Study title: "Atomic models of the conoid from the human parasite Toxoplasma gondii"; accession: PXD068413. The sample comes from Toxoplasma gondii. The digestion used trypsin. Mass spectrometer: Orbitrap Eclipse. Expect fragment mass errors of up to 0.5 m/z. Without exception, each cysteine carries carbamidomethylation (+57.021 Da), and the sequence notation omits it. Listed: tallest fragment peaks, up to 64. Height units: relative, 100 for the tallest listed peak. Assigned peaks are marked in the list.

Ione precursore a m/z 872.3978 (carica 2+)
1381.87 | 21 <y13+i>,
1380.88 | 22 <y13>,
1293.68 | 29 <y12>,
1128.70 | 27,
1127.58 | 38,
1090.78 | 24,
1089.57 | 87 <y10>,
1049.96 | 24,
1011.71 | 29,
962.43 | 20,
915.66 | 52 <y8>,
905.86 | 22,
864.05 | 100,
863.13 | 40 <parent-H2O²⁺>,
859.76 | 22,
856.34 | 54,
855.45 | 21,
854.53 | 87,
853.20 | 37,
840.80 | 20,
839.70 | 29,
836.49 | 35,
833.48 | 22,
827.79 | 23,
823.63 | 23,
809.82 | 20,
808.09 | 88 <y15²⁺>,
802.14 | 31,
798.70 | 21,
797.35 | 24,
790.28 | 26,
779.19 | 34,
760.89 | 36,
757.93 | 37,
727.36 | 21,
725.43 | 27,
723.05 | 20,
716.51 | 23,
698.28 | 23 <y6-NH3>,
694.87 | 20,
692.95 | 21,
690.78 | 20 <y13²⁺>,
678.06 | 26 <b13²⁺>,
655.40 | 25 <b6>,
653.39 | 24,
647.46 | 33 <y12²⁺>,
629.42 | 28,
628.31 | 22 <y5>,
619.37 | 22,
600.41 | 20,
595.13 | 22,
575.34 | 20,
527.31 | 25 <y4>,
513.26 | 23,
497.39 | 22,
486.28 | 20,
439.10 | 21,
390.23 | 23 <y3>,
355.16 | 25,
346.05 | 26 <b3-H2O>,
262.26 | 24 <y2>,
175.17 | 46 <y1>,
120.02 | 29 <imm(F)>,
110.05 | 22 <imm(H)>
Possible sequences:
1. ESFSGFSSSLSTHQSR: almost certain, 99%
PTMs: none | Matched intensity: 35% | Bonds covered: 10 of 15 | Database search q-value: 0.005 | Protein: Nucleoporin FG repeat region protein (TGME49_306560, A0A125YIF1) | Position in protein: 230-245 | Taxon: Toxoplasma gondii | Observed mass: 1742.781 Da | Residues the ladder does not order: S2-F3, G5-F6, S9-S11